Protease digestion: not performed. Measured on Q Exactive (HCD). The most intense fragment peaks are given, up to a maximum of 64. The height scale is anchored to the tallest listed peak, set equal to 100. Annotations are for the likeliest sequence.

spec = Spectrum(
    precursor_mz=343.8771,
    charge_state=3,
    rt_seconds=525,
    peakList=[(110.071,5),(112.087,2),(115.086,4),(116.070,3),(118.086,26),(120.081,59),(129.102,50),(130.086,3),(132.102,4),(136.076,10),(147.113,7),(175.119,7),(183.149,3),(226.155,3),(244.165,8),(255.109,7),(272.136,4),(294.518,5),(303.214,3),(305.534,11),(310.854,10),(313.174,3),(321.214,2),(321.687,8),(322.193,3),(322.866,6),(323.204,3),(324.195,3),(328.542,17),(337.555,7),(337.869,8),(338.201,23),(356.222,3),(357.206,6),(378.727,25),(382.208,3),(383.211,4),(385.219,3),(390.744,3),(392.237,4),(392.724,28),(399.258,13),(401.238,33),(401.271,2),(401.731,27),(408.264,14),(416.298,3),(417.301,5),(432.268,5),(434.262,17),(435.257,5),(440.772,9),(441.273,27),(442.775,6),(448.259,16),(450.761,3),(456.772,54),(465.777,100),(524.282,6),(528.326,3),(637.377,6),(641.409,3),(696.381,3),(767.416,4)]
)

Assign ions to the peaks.
112.087 imm R-NH3, 118.086 y1, 255.109 b2-NH3, 272.136 b2, 305.534 y8+++, 313.174 b5-NH3++, 321.687 b5++, 323.204 y6++, 337.869 p-H2O+++, 338.201 p-NH3+++, 357.206 b6++, 385.219 b3, 392.724 b7++, 448.259 b8-NH3++, 456.772 b8++, 696.381 b6-NH3, 767.416 b7-NH3

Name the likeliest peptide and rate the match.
{"DRLTRAAKV": "99%"}